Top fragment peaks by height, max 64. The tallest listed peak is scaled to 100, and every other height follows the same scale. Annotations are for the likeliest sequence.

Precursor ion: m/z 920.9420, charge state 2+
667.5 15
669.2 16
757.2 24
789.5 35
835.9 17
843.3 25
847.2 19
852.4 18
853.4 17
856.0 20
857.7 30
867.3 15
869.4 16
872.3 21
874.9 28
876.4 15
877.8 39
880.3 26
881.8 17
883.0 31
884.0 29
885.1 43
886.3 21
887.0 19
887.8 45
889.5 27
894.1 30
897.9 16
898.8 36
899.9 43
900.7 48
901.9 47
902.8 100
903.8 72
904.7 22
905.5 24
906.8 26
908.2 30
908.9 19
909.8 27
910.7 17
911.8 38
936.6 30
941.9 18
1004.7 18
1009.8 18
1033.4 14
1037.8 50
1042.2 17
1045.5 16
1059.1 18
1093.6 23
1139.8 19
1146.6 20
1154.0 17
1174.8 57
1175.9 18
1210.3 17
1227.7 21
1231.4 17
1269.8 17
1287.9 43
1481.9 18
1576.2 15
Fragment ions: {"789.5": "y7", "936.6": "y8 +F", "1037.8": "y9 +T", "1174.8": "y10 +H", "1287.9": "y11 +I", "667.5": "b6", "905.5": "b8 +HT", "1139.8": "b10 +FS", "1481.9": "b13 +WGV", "911.8": "precursor-H2O++", "1175.9": "y10 M+1"}
Best hit: HETADIHTFSWGVANR - very strong, 99%
Chemical formula: C81H117N25O25; Calculated monoisotopic mass: 1839.8652 Da; Precursor mass error: +2.3 ppm; Explained intensity: 20%; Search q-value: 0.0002; Stretches of unproven order: H1-D5, W11-V13, A14-R16

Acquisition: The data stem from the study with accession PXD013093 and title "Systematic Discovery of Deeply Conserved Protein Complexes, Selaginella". Taxonomy: Selaginella moellendorffii. Protease used: trypsin. Spectra from Orbitrap Fusion Lumos. Fragments were measured at unit resolution, so match them within 0.5 m/z.